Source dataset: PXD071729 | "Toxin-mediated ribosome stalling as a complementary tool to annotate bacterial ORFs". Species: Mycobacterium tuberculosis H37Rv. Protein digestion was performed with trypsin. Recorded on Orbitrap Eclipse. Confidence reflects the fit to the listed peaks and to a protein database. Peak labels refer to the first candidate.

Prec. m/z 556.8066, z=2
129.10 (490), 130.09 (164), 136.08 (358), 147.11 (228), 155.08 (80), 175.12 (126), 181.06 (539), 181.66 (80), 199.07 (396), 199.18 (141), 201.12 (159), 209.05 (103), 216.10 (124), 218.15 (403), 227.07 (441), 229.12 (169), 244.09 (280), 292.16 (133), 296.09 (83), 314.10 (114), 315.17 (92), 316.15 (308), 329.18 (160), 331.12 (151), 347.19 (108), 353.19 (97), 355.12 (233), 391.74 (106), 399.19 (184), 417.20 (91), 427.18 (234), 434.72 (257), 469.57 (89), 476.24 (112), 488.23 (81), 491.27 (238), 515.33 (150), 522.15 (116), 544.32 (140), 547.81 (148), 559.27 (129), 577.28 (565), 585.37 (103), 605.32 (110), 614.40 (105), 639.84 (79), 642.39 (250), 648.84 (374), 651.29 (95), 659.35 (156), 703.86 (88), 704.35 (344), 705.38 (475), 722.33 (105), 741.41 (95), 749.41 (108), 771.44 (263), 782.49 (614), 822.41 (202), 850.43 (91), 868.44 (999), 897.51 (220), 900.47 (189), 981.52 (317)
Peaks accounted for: {"175.12": "y1", "515.33": "y5", "614.40": "y6", "782.49": "y8", "391.74": "y8²⁺", "897.51": "y9", "216.10": "b2", "331.12": "b3", "199.07": "b2-NH3", "314.10": "b3-NH3"}
Interpretation: SQDPAVAAVVR (prob. 99%)
Modifications: none; Monoisotopic mass: 1111.5986 Da; Mass error: +0.1 ppm; Share of listed intensity explained: 15%; Cleavages seen: 5 of 10; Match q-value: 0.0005; From protein: Probable transcriptional regulatory protein (Probably TetR/AcrR-family) (Rv0302, O07229); Taxon: Mycobacterium tuberculosis; Precursor neutral mass: 1111.599 Da
Probable co-eluting peptide: EDQSDLIYKTEEAK (3+, m/z 556.94): y1 147.11, y2 218.15, y3 347.19, y4 476.24, y5 577.28, y6 705.38, y7 868.44, y8 981.52